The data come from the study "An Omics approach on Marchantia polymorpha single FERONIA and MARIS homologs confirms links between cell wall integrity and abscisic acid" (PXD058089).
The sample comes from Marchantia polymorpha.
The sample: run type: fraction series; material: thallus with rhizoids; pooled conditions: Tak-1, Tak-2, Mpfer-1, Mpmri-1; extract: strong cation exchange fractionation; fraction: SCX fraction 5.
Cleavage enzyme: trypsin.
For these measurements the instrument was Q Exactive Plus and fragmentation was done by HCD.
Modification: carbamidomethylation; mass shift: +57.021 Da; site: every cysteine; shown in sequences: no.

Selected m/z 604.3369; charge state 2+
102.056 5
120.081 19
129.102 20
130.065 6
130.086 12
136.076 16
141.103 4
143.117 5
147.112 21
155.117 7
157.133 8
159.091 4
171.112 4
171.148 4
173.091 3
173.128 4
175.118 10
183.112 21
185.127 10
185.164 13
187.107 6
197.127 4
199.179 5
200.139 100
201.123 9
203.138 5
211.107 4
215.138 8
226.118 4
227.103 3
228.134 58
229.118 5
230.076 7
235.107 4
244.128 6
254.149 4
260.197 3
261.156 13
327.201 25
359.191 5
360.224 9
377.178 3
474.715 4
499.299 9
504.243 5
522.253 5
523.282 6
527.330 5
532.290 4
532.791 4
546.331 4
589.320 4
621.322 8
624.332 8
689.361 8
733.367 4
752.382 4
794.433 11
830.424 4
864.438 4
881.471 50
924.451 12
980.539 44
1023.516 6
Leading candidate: NLVSGLTYVNK (high)
Elemental formula: C54H90N14O17
Theoretical neutral mass: 1206.6608 Da
Error: -1.3 ppm
Matched intensity: 63%
Bonds covered: 8 of 10
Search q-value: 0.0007
Measured neutral mass: 1206.659 Da
Residues whose order the peaks leave open: N1-L2, G5-L6
Peak identities:
200.139 a2
228.134 b2
881.471 y8
980.539 y9
327.201 b3
147.112 y1
129.102 y1-H2O
136.076 imm Y
261.156 y2
130.086 y1-NH3
794.433 y7
360.224 y3
215.138 int LT
624.332 y5
187.107 int VS
244.128 y2-NH3
523.282 y4
143.117 int GL-CO
359.191 int SGLT
197.127 int LT-H2O
211.107 b2-NH3
171.112 int GL
864.438 y8-NH3
377.178 int YVN